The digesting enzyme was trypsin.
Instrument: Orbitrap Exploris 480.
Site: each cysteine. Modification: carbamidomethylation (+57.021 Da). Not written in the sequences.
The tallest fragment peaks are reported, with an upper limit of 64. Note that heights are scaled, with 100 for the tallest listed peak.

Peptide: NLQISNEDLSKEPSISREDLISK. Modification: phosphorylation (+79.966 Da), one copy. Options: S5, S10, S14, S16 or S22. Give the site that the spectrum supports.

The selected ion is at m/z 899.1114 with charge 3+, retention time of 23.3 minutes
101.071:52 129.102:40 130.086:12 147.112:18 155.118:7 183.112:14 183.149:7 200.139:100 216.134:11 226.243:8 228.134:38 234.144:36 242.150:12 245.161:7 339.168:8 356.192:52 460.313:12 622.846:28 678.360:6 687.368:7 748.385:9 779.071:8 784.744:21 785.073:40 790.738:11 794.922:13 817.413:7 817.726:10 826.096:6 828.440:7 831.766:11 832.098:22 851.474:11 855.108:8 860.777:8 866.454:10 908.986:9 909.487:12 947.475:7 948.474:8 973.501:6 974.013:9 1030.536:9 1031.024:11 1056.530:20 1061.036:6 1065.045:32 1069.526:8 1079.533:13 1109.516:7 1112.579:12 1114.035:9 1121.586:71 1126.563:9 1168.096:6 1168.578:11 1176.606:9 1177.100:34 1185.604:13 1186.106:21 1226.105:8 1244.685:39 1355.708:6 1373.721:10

It is S5, and not S10, that fits y14(2+) at 794.922, y15(2+) at 851.474 and y18(2+) at 1030.536. For y11(2+) at 622.846, y14(2+) at 794.922 and y11 at 1244.685, S5 gives a match and placement on S14 gives none. y11(2+) at 622.846, y14(2+) at 794.922 and y11 at 1244.685: consistent with S5, not with S16. The modification sits at S5, so the peptide is NLQIS(+79.97)NEDLSKEPSISREDLISK.

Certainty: confident, 98%
Fragment ions: 101.071: imm Q, 129.102: y1-H2O, 130.086: y1-NH3, 147.112: y1, 200.139: a2, 216.134: y2-H2O, 228.134: b2, 234.144: y2, 242.150: int LQ, 339.168: b3-NH3, 356.192: b3, 460.313: y4, 622.846: y11(2+), 678.360: y12-H2O(2+), 687.368: y12(2+), 794.922: y14(2+), 851.474: y15(2+), 866.454: p-H3PO4(3+), 908.986: y16(2+), 909.487: y16(2+) 13C, 947.475: b17-H3PO4(2+), 973.501: y17(2+), 1030.536: y18(2+), 1065.045: y19-H3PO4(2+), 1069.526: b19-H3PO4(2+), 1109.516: b19-H2O(2+), 1114.035: y19(2+), 1121.586: y20-H3PO4(2+), 1185.604: y21-H3PO4(2+), 1186.106: y21-H3PO4(2+) 13C, 1244.685: y11, 1355.708: y12-H2O, 1373.721: y12